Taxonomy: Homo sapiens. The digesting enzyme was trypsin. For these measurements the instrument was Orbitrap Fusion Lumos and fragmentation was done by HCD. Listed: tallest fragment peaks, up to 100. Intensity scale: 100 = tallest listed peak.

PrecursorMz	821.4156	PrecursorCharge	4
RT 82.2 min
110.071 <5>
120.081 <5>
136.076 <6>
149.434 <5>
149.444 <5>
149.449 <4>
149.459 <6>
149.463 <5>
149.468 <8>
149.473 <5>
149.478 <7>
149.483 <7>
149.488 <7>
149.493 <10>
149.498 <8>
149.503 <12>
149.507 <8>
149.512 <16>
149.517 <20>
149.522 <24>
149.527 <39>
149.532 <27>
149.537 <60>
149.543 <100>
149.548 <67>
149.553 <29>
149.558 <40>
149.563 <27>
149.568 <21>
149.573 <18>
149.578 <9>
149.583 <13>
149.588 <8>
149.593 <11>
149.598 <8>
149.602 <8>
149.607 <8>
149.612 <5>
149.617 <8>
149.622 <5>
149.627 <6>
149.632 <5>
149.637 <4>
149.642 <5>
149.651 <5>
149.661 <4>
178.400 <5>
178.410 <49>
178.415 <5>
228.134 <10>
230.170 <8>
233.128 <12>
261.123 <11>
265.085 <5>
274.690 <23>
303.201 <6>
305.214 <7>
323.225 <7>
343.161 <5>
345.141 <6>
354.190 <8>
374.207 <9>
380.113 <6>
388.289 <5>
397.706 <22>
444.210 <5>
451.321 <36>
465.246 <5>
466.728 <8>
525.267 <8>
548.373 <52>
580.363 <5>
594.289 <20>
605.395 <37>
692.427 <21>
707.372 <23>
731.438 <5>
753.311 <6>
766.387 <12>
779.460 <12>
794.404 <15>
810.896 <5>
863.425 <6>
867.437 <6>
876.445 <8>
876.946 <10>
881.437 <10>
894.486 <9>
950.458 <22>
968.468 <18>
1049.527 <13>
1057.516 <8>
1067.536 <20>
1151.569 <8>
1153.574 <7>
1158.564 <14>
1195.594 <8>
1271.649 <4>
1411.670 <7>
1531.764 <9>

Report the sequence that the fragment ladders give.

The neutral mass of the precursor (m/z 821.4156, 4+) is 3281.633 Da.

The y series is read from the C-terminus and starts from water plus a proton (19.018):
y1 451.321: +432.303 = K(+304.21)
y2 548.373: +97.052 = P
y3 605.395: +57.022 = G
y4 692.427: +87.032 = S
y5 779.460: +87.033 = S
y6 894.486: +115.026 = D
y7 1057.516: +163.030 = M(+31.99)
y8 1158.564: +101.048 = T
y9 1271.649: +113.085 = L/I
y11 1531.764: +260.115 = a gap that may be L/I + M(+15.99), or P + Y (this step gives no order)
End of the y ladder to MH+: 1750.88 = a stretch of undetermined residues

b ions, from the N-terminus, starting at a proton (1.007):
b1 465.246: +464.239 = C(+57.02) with the terminal +304.21
b2 594.289: +129.043 = E
b3 707.372: +113.083 = L/I
b4 794.404: +87.032 = S
b5 881.437: +87.033 = S
b6 968.468: +87.031 = S
b7 1067.536: +99.068 = V
b8 1195.594: +128.058 = Q
b10 1411.670: +216.076 = a gap that may be D + T, or E + S (this step gives no order)

Given the precursor mass, the b ion at 1411.670 and the y ion at 1531.764 break bonds that are 340.21 apart: a stretch of undetermined residues

These singly charged ions give only part of the sequence: [+304.2071]-C[+57.0215]ELSSSVQ[216.076 Da][340.21 Da][260.115 Da]LTM[+31.9898]DSSGPK[+304.2071]. L is written for L/I.

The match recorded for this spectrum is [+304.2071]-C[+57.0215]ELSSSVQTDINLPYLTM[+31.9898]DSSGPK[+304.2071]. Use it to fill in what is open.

- TD: calculated 216.075, observed 216.076
- INL: calculated 340.211, observed 340.21
- PY: calculated 260.116, observed 260.115
The peptide's calculated mass is 3281.629 Da.

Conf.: fairly confident
Annotation:
| m/z | ion |
|---|---|
| 548.37 | y2 |
| 605.40 | y3 |
| 451.32 | y1 |
| 274.69 | y2++ |
| 707.37 | b3 |
| 950.46 | b6-H2O |
| 692.43 | y4 |
| 1067.54 | b7 |
| 594.29 | b2 |
| 968.47 | b6 |
| 794.40 | b4 |
| 1158.56 | y8 |
| 1049.53 | b7-H2O |
| 779.46 | y5 |
| 766.39 | y11++ |
| 881.44 | b5 |
| 374.21 | int LPY |
| 1531.76 | y11 |
| 894.49 | y6 |
| 1195.59 | b8 |
| 1057.52 | y7 |
| 1411.67 | b10 |
| 305.21 | whole tag |
| 303.20 | y3++ |
| 753.31 | int PYLTM[+31.9898]D |
| 863.43 | b5-H2O |
| 136.08 | Y immonium |
| 345.14 | int QTD |
| 380.11 | int TM[+31.9898]D |
| 343.16 | int DIN |
| 444.21 | int VQTD |
| 465.25 | b1 |
| 1271.65 | y9 |